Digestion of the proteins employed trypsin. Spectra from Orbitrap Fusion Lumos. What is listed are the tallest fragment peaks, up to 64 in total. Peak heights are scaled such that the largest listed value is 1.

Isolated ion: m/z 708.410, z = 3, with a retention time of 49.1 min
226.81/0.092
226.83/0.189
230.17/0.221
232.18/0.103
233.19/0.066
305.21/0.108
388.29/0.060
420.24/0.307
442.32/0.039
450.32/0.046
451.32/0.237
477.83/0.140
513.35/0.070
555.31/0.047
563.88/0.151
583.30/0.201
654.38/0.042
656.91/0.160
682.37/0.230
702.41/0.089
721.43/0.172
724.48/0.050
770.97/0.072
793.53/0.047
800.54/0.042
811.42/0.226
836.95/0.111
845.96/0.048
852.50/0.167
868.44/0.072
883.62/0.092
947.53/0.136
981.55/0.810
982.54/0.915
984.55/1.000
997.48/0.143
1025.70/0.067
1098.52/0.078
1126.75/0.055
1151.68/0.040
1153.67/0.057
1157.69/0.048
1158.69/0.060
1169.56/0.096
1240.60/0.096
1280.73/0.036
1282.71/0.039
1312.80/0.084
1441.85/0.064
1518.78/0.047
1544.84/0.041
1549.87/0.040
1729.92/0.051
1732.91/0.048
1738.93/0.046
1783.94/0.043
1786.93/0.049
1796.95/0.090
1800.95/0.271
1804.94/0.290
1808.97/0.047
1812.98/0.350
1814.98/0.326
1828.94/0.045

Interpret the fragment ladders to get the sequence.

Converting the precursor at m/z 708.410 (3+) to neutral mass gives 2122.208 Da.

The y series is read from the C-terminus and starts from water plus a proton (19.018):
y1 451.32: +432.30 = K(+304.21)
y2 883.62: +432.30 = K(+304.21)
y4 1025.70: +142.08 = maybe A + A
y5 1126.75: +101.05 = T
y7 1312.80: +186.05 = a mass that would fit A + D, or E + G
y8 1441.85: +129.05 = E
From the last y ion to the whole peptide (MH+): 681.37 = residues not identified by this step

b fragments, read from the N-terminus, starting with one proton (1.007):
b1 420.24: +419.23 = D with the terminal +304.21
b2 583.30: +163.06 = Y
b3 682.37: +99.07 = V
b4 811.42: +129.05 = E
b5 868.44: +57.02 = G
b6 997.48: +129.04 = E
b7 1098.52: +101.04 = T
b8 1169.56: +71.04 = A
b9 1240.60: +71.04 = A
Final b -> MH+ less water: 864.60 = maybe K(+304.21) + K(+304.21)

Peptide: [+304.2071]-DYVEGETAAK[+304.2071]K[+304.2071] | calculated mass: 2122.209 Da.

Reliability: 99%
Peak annotations:
305.21	tag ion
420.24	b1
442.32	y2++
451.32	y1
477.83	y3++
513.35	y4++
555.31	a2
563.88	y5++
583.30	b2
654.38	a3
656.91	y7++
682.37	b3
702.41	precursor-H2O+++
721.43	y8++
770.97	y9++
811.42	b4
836.95	b10++
852.50	y10++
868.44	b5
883.62	y2
997.48	b6
1025.70	y4
1098.52	b7
1126.75	y5
1169.56	b8
1240.60	b9
1312.80	y7
1441.85	y8